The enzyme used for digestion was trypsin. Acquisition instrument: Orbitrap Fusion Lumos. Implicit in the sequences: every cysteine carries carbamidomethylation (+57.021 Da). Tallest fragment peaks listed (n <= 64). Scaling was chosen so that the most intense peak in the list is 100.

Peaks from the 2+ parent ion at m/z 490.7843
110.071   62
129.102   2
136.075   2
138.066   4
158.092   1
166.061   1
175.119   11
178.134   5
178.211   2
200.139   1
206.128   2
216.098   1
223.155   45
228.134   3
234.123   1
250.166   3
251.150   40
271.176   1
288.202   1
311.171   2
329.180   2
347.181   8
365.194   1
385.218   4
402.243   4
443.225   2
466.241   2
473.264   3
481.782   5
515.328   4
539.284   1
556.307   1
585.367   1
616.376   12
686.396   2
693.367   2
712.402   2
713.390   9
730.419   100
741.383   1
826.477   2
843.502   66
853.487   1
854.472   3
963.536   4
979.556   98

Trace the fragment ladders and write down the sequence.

A neutral mass of 979.554 Da follows from the precursor at m/z 490.7843 with charge 2+.

The y series is read from the C-terminus and starts from water plus a proton (19.018):
y1 175.119: +156.101 = R
y2 288.202: +113.083 = L/I
y3 402.243: +114.041 = N
y4 515.328: +113.085 = L/I
y5 616.376: +101.048 = T
y6 730.419: +114.043 = N
y7 843.502: +113.083 = L/I
Subtract the last y ion from the whole peptide (MH+): 137.06 = H

b series from the N-terminal end, starting value H+ (1.007):
b2 251.150: +250.143 = possibly H + L/I
b3 365.194: +114.044 = N
b4 466.241: +101.047 = T
b6 693.367: +227.126 = possibly A + R, or L/I + N, or Q + V
From: last b ion; to: whole peptide (MH+ - H2O); difference: 269.18 = possibly L/I + R

The sequence assigned to this spectrum is HLNTINIR, and its computed mass is 979.556 Da. Caveat: nothing in these steps tells L from I.

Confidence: very strong, 99%
Assignments:
730.419: y6
843.502: y7
110.071: imm. H
223.155: a2
251.150: b2
616.376: y5
175.119: y1
713.390: y6-17
481.782: parent-18^2+
515.328: y4
402.243: y3
385.218: y3-17
228.134: LN internal
693.367: b6
466.241: b4
826.477: y7-17
329.180: LNT internal
712.402: y6-18
443.225: NTIN internal
311.171: LNT-18 internal
216.098: NT internal
200.139: LN-28 internal
271.176: y2-17
365.194: b3
158.092: y1-17
288.202: y2